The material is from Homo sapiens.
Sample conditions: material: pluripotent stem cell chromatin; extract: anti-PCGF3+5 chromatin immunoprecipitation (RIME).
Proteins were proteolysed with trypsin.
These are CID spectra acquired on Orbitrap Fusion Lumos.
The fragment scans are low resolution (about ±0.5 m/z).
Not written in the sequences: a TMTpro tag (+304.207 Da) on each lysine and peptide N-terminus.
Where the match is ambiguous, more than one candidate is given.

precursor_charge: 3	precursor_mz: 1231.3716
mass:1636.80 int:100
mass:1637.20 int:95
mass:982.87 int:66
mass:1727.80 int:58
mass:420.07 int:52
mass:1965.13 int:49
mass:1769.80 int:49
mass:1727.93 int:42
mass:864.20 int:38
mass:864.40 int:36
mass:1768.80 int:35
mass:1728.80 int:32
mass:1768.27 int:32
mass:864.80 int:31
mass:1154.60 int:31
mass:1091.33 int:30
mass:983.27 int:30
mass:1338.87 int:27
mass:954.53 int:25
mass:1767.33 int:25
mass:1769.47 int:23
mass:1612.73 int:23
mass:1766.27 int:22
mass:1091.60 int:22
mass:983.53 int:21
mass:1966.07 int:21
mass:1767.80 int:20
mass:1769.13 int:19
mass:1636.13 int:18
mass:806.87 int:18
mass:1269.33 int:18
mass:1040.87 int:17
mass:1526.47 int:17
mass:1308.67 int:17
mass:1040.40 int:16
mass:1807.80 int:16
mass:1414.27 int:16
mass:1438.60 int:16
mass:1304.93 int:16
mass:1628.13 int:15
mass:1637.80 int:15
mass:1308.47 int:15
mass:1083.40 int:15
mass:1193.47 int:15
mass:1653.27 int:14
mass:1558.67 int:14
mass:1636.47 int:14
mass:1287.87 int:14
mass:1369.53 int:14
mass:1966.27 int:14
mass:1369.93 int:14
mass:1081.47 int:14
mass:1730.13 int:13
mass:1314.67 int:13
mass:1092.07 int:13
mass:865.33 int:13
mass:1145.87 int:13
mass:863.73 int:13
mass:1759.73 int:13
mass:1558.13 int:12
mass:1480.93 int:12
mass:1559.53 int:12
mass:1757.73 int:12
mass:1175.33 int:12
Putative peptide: N[+0.9840]GFIQSLKDDPSQSANLLAEAKK
Assignment confidence: 0.75
Could also be: NGFIQ[+0.9840]SLKDDPSQSANLLAEAKK (0.05)
Protein match: Immunoglobulin G-binding protein A (spa, P38507) | Precursor neutral mass: 3691.093 Da
Identified fragments for the leading candidate: [(954.53, "y3"), (1083.40, "y4"), (1154.60, "y5"), (1965.13, "y13"), (982.87, "y13^2"), (1040.87, "y14^2"), (1314.67, "y16^2"), (1414.27, "y18^2"), (1636.80, "y22^2"), (420.07, "b1"), (1612.73, "b9"), (806.87, "b9^2"), (1727.80, "b10"), (864.20, "b10^2"), (1369.53, "b20^2"), (1081.47, "b22^3"), (1966.07, "y13 isotope")]